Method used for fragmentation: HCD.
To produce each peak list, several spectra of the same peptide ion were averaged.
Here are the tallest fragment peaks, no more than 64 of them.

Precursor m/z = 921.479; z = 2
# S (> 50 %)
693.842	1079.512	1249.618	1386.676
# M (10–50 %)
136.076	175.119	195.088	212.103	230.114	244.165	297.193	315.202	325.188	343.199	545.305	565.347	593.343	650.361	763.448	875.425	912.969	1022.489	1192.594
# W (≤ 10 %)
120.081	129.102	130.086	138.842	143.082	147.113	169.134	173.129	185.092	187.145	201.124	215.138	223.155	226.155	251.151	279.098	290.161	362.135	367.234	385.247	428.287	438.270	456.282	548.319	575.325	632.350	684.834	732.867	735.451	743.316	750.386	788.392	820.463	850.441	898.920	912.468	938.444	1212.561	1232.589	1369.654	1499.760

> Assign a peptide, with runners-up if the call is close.
AASLLHGLGFSNEQLER
Probability: 99%

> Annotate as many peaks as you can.
y1+ (175.119) | y4+ (545.305) | y6+ (788.392) | y7+ (875.425) | y8+ (1022.489) | y9+ (1079.512) | y10+ (1192.594) | y11+ (1249.618) | y12+ (1386.676) | y12++ (693.842) | y13+ (1499.760) | y13++ (750.386) | y15++ (850.441) | b2+ (143.082) | b3+ (230.114) | b4+ (343.199) | b5+ (456.282) | b6+ (593.343) | b7+ (650.361) | b8+ (763.448) | b9+ (820.463) | y11-NH3+ (1232.589) | y12-NH3+ (1369.654) | y12-H2O++ (684.834) | b3-H2O+ (212.103) | b4-H2O+ (325.188) | b5-H2O+ (438.270) | b6-H2O+ (575.325) | b7-H2O+ (632.350) | a4+ (315.202) | a5+ (428.287) | a6+ (565.347) | a8+ (735.451) | p-H2O++ (912.468) | p-NH3++ (912.969) | int(SL-CO) (173.129) | int(HG) (195.088) | int(SL) (201.124) | int(LH-CO) (223.155) | int(LH) (251.151) | int(ASLL) (385.247) | imm F (120.081)

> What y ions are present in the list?
y1, y4, y6, y7, y8, y9, y10, y11, y12, y13 and y15.

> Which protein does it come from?
Probable ATP-binding protein YheS (yheS, P63389), residues 129 to 145.

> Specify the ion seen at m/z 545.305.
m/z 545.305: y4+, the last 4 residues (QLER), charge 1+.

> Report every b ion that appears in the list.
b2, b3, b4, b5, b6, b7, b8 and b9.